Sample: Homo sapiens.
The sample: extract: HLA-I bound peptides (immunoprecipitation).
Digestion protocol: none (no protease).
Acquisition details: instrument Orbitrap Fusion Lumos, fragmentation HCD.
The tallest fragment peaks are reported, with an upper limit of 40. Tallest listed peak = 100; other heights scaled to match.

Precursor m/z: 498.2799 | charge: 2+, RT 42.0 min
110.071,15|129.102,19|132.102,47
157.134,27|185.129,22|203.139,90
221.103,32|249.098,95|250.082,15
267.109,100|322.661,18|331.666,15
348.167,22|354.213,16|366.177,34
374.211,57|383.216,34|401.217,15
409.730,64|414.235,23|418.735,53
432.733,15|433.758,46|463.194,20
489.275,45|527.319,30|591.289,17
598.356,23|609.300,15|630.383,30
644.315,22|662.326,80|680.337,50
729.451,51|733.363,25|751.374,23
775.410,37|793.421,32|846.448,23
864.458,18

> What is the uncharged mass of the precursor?
994.545 Da, which is the difference m/z − 1.00728 multiplied by 2.

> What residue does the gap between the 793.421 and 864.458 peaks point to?
The observed gap, 71.037, agrees with the residue mass of alanine (A), 71.037.

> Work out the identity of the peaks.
[(132.102, "y1"), (203.139, "y2"), (630.383, "y6"), (729.451, "y7"), (433.758, "y8++"), (267.109, "b2"), (366.177, "b3"), (609.300, "b5"), (680.337, "b6"), (793.421, "b7"), (864.458, "b8"), (432.733, "b8++"), (185.129, "y2-H2O"), (249.098, "b2-H2O"), (348.167, "b3-H2O"), (463.194, "b4-H2O"), (591.289, "b5-H2O"), (662.326, "b6-H2O"), (331.666, "b6-H2O++"), (775.410, "b7-H2O"), (846.448, "b8-H2O"), (489.275, "prec-H2O++"), (414.235, "internal-VDKA"), (110.071, "imm. H")]

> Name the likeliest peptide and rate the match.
{"EHVDKAIAL": 0.99}

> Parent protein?
Regulator of microtubule dynamics protein 3 (RMDN3, Q96TC7), residues 350 to 358.

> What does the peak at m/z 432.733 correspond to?
The peak at m/z 432.733 is the ion b8++, which here means the first 8 residues (EHVDKAIA), charge 2+.

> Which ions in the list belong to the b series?
b2, b3, b5, b6, b7 and b8.